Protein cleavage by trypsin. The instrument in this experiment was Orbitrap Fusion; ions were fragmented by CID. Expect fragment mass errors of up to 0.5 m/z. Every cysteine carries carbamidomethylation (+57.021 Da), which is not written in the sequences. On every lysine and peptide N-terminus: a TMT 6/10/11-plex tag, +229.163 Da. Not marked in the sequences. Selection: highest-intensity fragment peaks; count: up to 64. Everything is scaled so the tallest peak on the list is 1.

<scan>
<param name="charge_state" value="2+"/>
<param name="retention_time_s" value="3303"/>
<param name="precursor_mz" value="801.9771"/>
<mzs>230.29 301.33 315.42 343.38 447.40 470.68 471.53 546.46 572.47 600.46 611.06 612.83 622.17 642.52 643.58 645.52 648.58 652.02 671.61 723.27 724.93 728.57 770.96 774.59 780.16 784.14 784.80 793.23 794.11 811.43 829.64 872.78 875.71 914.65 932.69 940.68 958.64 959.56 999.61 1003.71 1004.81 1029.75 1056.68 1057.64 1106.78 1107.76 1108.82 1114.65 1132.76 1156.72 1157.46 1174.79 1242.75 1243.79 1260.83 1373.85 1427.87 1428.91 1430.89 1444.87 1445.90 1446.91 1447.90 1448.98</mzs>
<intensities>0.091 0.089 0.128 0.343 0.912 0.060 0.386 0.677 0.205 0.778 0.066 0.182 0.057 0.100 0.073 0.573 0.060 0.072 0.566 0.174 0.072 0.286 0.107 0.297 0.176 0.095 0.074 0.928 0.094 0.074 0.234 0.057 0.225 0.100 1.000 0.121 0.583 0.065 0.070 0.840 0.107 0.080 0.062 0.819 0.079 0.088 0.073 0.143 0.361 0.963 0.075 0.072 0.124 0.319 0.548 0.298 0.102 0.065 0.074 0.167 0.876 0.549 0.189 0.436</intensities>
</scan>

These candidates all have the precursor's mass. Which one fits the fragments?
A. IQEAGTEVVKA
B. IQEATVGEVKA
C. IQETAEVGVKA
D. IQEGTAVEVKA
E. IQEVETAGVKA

Choice A, IQEAGTEVVKA. Count the b and y ions that match: 18 for A, 12 for B, 10 for C, 12 for D and 10 for E.

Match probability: 0.99
Annotation:
a1	315.42
b1	343.38
y2	447.40
b2	471.53
y3	546.46
a3	572.47
b3	600.46
y10-H2O++	622.17
y4	645.52
b4	671.61
b5	728.57
y5	774.59
prec-H2O++	793.23
b6-H2O	811.43
b6	829.64
y6	875.71
y7-H2O	914.65
y7	932.69
b7-H2O	940.68
b7	958.64
b7 isotope	959.56
y8	1003.71
y8 isotope	1004.81
a8	1029.75
b8	1057.64
y9-H2O	1114.65
y9	1132.76
b9	1156.72
y10-H2O	1242.75
y10-NH3	1243.79
y10	1260.83